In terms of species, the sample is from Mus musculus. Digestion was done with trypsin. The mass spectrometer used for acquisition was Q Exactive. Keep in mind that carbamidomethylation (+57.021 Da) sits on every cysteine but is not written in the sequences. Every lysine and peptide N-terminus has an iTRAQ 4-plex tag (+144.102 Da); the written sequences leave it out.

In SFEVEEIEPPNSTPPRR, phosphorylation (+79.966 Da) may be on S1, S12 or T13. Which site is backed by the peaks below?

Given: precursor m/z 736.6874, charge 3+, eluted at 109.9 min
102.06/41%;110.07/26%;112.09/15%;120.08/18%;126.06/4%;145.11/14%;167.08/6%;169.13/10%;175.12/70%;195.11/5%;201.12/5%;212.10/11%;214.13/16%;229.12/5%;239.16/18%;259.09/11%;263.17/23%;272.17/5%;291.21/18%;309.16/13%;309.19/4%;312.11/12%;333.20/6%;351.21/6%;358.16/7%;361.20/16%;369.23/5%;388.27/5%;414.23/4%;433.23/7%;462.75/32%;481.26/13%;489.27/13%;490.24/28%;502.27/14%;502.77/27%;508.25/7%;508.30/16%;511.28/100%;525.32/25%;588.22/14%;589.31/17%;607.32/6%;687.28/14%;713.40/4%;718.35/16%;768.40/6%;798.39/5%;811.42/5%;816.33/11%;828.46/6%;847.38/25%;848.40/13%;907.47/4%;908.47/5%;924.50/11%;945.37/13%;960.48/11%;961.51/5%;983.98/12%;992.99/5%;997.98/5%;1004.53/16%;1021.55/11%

S[Phospho]FEVEEIEPPNSTPPRR, with S1 as the site. y8++ at 462.75, y9++ at 511.28 and b4 at 687.28 will fit S1 but will not fit S12. There is a fit between y8++ at 462.75, y9++ at 511.28 and b4 at 687.28 and S1, and none between y8++ at 462.75, y9++ at 511.28 and b4 at 687.28 and T13.

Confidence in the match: almost certain
Annotation: {"102.06": "imm E", "112.09": "imm R-NH3", "120.08": "imm F", "145.11": "cleaved tag", "175.12": "y1", "195.11": "PP internal", "201.12": "EV-CO internal", "212.10": "PN internal", "229.12": "EV internal", "259.09": "EE internal", "263.17": "y4++", "309.16": "PPN internal", "312.11": "b1", "351.21": "PPR internal", "358.16": "EVE internal", "361.20": "b2-H3PO4", "414.23": "y7++", "462.75": "y8++", "490.24": "b3-H3PO4", "502.27": "y9-H2O++", "502.77": "y9-NH3++", "508.30": "y4-NH3", "511.28": "y9++", "525.32": "y4", "588.22": "b3", "589.31": "b4-H3PO4", "687.28": "b4", "713.40": "y6", "718.35": "b5-H3PO4", "816.33": "b5", "907.47": "y8-NH3", "908.47": "y8-NH3 isotope", "924.50": "y8", "945.37": "b6", "960.48": "b7-H3PO4", "1004.53": "y9-NH3", "1021.55": "y9"}